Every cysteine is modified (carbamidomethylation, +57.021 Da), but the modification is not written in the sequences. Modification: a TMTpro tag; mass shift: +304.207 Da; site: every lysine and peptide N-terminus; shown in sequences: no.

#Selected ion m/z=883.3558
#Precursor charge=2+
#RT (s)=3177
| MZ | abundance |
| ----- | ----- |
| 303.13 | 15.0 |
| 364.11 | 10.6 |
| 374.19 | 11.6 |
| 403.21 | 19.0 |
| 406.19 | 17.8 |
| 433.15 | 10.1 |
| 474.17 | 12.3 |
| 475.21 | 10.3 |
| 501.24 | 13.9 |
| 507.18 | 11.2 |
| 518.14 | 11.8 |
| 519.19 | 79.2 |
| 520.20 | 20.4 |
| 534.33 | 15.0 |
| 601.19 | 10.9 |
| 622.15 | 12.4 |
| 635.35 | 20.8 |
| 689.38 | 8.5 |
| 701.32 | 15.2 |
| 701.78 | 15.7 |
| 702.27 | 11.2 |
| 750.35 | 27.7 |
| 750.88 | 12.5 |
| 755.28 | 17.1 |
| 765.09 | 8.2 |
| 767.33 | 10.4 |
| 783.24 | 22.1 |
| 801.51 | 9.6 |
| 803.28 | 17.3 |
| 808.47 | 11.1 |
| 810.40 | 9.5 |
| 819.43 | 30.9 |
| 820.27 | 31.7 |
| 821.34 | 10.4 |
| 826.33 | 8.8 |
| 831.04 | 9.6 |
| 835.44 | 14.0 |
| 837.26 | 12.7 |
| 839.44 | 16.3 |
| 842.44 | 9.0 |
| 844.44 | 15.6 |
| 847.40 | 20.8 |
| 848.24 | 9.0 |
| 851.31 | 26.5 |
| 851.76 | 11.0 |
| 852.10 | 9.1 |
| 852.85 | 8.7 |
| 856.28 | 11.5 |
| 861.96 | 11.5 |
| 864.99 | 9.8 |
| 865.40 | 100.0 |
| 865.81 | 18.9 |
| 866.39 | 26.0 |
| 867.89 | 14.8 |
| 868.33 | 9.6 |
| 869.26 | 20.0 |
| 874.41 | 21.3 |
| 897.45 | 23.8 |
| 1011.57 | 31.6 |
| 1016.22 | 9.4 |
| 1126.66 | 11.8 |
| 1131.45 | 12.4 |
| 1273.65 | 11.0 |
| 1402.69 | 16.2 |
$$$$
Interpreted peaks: y3 at 364.11; b1 at 406.19; b2 at 534.33; y5-H2O at 622.15; b3 at 635.35; b4 at 750.35; y6 at 755.28; y7 at 869.26; precursor-H2O 2+ at 874.41; b5 at 897.45; b6 at 1011.57; y8 at 1016.22; b7 at 1126.66; y9 at 1131.45; b8 at 1273.65; b9 at 1402.69
Matches:
1) TQTDFNDM[Oxidation]EDDD 99%
Molecular formula: C64[13C]7H105N15[15N]2O33S; Calculated monoisotopic mass: 1764.6957 Da; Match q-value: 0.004; Protein's organism: Homo sapiens; Measured neutral mass: 1764.697 Da; Residues the ladder does not order: none

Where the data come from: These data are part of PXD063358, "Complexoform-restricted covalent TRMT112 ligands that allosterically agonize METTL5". The specimen is from Homo sapiens. Sample conditions: strain: Ramos; material: cells; extract: streptavidin enrichment of probe-labelled proteins (protein-directed ABPP); method: TMT multiplex, MS3, Orbitrap; multiplexed conditions: DMSO or competitors FWG-1A, FWG-1B, FWG-2A, FWG-2B (50 µM, 3 h) followed by alkyne probes FWG-3A, FWG-3B, FWG-4A, FWG-4B (10 µM, 1 h); fraction: 02. Proteins were subjected to digestion with trypsin. The spectra were recorded with CID fragmentation. Fragment m/z values are accurate only to about 0.5.